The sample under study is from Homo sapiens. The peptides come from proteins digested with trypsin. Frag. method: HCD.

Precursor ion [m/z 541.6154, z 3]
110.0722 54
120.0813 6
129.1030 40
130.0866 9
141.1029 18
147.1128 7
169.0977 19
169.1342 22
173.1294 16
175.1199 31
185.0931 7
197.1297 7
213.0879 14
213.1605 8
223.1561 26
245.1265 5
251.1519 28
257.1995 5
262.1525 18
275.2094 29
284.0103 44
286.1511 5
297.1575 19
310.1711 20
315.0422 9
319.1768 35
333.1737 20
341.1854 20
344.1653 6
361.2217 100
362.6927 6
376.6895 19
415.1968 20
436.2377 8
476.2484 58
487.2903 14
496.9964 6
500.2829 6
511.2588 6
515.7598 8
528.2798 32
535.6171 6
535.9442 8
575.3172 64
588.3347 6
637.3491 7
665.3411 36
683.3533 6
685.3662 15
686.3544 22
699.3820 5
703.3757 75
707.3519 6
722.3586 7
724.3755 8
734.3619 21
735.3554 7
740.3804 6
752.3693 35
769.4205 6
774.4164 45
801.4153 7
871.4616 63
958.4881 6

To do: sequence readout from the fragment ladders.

The precursor ion at m/z 541.6154 carries charge 3+, so its neutral mass is 1621.824 Da.

y ions, from the C-terminus, starting at water plus a proton (19.018):
y1 175.1199: +156.1021 = R
y2 262.1525: +87.0326 = S
y3 361.2217: +99.0692 = V
y4 476.2484: +115.0267 = D
y5 575.3172: +99.0688 = V
y6 703.3757: +128.0585 = Q
y7 774.4164: +71.0407 = A
y8 871.4616: +97.0452 = P
Step from the final y ion to the whole peptide (MH+): 751.37 = an open gap

b series, N-terminal end first, starting from the mass of a proton (1.007):
b2 286.1511: +285.1438 = a gap (could be E + R, or V + W, in either order)
b3 415.1968: +129.0457 = E
b4 528.2798: +113.0830 = L/I
b5 665.3411: +137.0613 = H
b6 752.3693: +87.0282 = S

That gives <gap 285.1438>ELHSPAQVDVSR; these steps do not settle the rest. Any L could be I.

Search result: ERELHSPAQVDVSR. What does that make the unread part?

The gap of 285.1438 is ER, calculated 285.144.
Whole peptide: calculated 1621.817 Da, measured 1621.824.

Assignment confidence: 99%
Fragment ions: 361.2217 y3, 703.3757 y6, 575.3172 y5, 871.4616 y8, 476.2484 y4, 110.0722 immonium H, 774.4164 y7, 665.3411 b5, 752.3693 b6, 528.2798 b4, 175.1199 y1, 251.1519 internal-LH, 223.1561 internal-LH-28, 686.3544 y6-17, 734.3619 b6-18, 333.1737 b5^2, 415.1968 b3, 169.0977 internal-PA, 297.1575 internal-PAQ, 376.6895 b6^2, 141.1029 internal-PA-28, 262.1525 y2, 685.3662 y6-18, 724.3755 a6, 535.9442 prec-17^3, 436.2377 y8^2, 515.7598 b9-18^2, 185.0931 internal-SP, 637.3491 a5, 500.2829 a4, 511.2588 b4-17, 535.6171 prec-18^3, 245.1265 y2-17, 286.1511 b2